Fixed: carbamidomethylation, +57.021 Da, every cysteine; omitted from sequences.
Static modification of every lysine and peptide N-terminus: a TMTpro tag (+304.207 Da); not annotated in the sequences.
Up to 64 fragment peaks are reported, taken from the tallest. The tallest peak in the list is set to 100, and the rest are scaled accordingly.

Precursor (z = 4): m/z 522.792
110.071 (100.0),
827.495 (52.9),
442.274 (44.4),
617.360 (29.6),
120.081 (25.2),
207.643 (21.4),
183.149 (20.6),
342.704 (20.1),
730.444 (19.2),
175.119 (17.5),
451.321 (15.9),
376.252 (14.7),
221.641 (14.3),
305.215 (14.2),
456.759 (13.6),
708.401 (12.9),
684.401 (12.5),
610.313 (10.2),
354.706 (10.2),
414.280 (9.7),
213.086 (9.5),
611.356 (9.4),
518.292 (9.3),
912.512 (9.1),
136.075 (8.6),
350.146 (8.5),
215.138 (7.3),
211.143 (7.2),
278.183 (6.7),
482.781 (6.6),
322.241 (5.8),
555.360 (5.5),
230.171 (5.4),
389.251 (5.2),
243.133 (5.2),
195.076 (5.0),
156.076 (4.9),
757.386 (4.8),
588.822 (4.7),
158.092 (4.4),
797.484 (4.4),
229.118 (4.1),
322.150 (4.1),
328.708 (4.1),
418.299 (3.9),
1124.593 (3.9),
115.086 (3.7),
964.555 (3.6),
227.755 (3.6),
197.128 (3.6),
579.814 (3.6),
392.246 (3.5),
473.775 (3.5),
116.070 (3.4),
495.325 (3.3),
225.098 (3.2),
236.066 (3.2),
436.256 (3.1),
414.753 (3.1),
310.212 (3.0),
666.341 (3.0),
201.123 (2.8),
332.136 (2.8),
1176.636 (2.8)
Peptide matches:
- HLEIN[+0.9840]PDHPIVETLR, probability 0.99
Modifications: deamidation on N5 | Formula: C87[13C]7H151N23[15N]2O28 | Explained intensity: 71% | Bonds covered: 12 of 14 | Organism: Homo sapiens | Observed mass: 2087.139 Da | Order not fixed by the main ion series: P6-D7, T13-L14
Peak assignments: 175.119 is y1 | 389.251 is y3 | 518.292 is y4 | 617.360 is y5 | 730.444 is y6 | 827.495 is y7 | 964.555 is y8 | 482.781 is y8^2+ | 1176.636 is y10 | 588.822 is y10^2+ | 442.274 is b1 | 221.641 is b1^2+ | 555.360 is b2 | 278.183 is b2^2+ | 684.401 is b3 | 342.704 is b3^2+ | 797.484 is b4 | 912.512 is b5 | 456.759 is b5^2+ | 1124.593 is b7 | 158.092 is y1-NH3 | 473.775 is y8-H2O^2+ | 579.814 is y10-H2O^2+ | 414.280 is a1 | 183.149 is int. PI-CO | 197.128 is int. TL-H2O | 201.123 is int. IN[+0.9840]-CO | 211.143 is int. PI | 213.086 is int. N[+0.9840]P | 215.138 is int. TL | 229.118 is int. IN[+0.9840] | 243.133 is int. LE | 310.212 is int. PIV | 350.146 is int. PDH | 110.071 is Imm-H | 305.215 is whole tag

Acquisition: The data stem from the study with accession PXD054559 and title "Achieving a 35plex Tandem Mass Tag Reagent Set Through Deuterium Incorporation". The sample analysed here came from Homo sapiens. Recorded for this sample: material: cells. The proteins were cleaved with trypsin. Dissociation method: HCD.